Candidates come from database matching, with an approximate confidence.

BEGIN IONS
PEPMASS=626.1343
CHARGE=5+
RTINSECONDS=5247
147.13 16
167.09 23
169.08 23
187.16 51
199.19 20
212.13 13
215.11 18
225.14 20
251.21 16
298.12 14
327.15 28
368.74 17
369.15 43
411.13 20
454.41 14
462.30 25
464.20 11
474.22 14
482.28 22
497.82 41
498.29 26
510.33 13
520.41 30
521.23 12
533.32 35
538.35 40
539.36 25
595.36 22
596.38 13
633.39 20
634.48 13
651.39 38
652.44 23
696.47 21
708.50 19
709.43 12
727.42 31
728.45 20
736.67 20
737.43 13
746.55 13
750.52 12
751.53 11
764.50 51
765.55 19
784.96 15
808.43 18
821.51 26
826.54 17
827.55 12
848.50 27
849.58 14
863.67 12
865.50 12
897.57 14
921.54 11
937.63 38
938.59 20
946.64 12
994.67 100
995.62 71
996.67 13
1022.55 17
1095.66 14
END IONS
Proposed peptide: LLSHSLLVTLAC(cam)HLPNDFTPAVH(cam)ASLDK - 75%
Fragment annotation: 147.13 = y1, 199.19 = a2, 462.30 = y4, 497.82 = y9^2, 510.33 = a5, 520.41 = b14^3 or b5-H2O, 533.32 = y5, 538.35 = b5, 633.39 = b6-H2O, 651.39 = b6, 727.42 = y6, 764.50 = b7, 765.55 = b7 iso1, 784.96 = y14^2, 808.43 = y7-H2O, 826.54 = y7, 827.55 = y7 iso1, 863.67 = b8, 897.57 = y8, 946.64 = b9-H2O, 994.67 = y9, 995.62 = y9 iso1, 1095.66 = y10

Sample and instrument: The proteins were cleaved with trypsin. MS2 fragmentation method: HCD. Low-resolution MS/MS; allow 0.5 m/z on fragment masses.